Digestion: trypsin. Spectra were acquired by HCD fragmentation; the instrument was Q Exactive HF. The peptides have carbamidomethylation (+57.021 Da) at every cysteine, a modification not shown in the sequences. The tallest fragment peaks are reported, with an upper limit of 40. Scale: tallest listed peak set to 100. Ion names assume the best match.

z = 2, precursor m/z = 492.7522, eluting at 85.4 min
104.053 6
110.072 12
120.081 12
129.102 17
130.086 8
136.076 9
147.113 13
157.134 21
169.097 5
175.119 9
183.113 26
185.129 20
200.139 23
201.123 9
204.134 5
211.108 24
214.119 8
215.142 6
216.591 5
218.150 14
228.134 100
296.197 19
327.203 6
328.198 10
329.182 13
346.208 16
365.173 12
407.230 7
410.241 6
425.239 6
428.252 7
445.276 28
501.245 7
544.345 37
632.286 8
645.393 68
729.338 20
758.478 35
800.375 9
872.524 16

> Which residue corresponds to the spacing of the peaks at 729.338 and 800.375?
Difference 71.037, in line with alanine (A) (residue mass 71.037).

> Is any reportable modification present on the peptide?
No, none.

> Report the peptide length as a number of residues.
8 residues long.

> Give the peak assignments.
175.119 y1; 501.245 y3; 632.286 y4; 729.338 y5; 365.173 y5^2+; 800.375 y6; 185.129 b2; 157.134 a2; 104.053 M immonium; 136.076 Y immonium

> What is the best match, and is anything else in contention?
ALAPMYYR
Match probability: 99%
Probable co-eluting peptide: LNITVVQAK (2+), giving 147.113 y1; 218.150 y2; 228.134 b2; 346.208 y3; 445.276 y4; 544.345 y5; 645.393 y6; 758.478 y7; 872.524 y8